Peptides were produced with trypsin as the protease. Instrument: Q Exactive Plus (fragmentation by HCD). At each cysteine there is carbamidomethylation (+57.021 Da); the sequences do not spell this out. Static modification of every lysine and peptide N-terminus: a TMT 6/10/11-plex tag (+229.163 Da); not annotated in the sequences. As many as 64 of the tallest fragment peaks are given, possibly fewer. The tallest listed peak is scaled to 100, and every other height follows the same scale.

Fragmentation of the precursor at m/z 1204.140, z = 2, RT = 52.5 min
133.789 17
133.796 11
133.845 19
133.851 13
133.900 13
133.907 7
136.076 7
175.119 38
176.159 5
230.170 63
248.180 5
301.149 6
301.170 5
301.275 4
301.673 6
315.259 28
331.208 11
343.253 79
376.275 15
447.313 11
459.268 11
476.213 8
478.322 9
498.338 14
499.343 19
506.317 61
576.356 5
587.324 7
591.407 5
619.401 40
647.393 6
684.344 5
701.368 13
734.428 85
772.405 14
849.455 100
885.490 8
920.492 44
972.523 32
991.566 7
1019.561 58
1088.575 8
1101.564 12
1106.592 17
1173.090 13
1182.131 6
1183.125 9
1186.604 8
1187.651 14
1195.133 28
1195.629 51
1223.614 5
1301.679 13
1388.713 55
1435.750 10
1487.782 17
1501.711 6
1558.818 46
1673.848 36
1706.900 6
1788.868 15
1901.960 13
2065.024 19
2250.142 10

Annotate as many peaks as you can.
* 136.076 = imm(Y)
* 175.119 = y_1+
* 230.170 = cleaved tag
* 315.259 = a_1+
* 331.208 = y_3+
* 343.253 = b_1+
* 459.268 = y_4+
* 478.322 = a_2+
* 506.317 = b_2+
* 587.324 = y_5+
* 591.407 = a_3+
* 619.401 = b_3+
* 684.344 = y_6-NH3+
* 701.368 = y_6+
* 734.428 = b_4+
* 772.405 = y_7+
* 849.455 = b_5+
* 885.490 = y_8+
* 920.492 = b_6+
* 972.523 = y_9+
* 991.566 = a_7+
* 1019.561 = b_7+
* 1088.575 = b_8-H2O+
* 1101.564 = y_10+
* 1106.592 = b_8+
* 1187.651 = b_9-H2O+
* 1195.133 = precursor-H2O++
* 1195.629 = precursor-NH3++
* 1301.679 = y_12+
* 1388.713 = y_13+
* 1435.750 = b_11+
* 1487.782 = y_14+
* 1558.818 = y_15+
* 1673.848 = y_16+
* 1706.900 = b_14+
* 1788.868 = y_17+
* 1901.960 = y_18+
* 2065.024 = y_19+

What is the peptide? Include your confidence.
LYLDDAVSVTESLANQQGVR
Reliability: near certain

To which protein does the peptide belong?
PAS domain-containing protein (E8L03_18510, A0ABX6NJG5), residues 57 to 76; it is shared, with other genes numbering 1.

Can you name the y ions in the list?
y1, y3, y4, y5, y6, y7, y8, y9, y10, y12, y13, y14, y15, y16, y17, y18 and y19.

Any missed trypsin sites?
No missed cleavages.

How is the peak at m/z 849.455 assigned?
The peak at m/z 849.455 belongs to b_5+, i.e. the first 5 residues (LYLDD), charge 1+.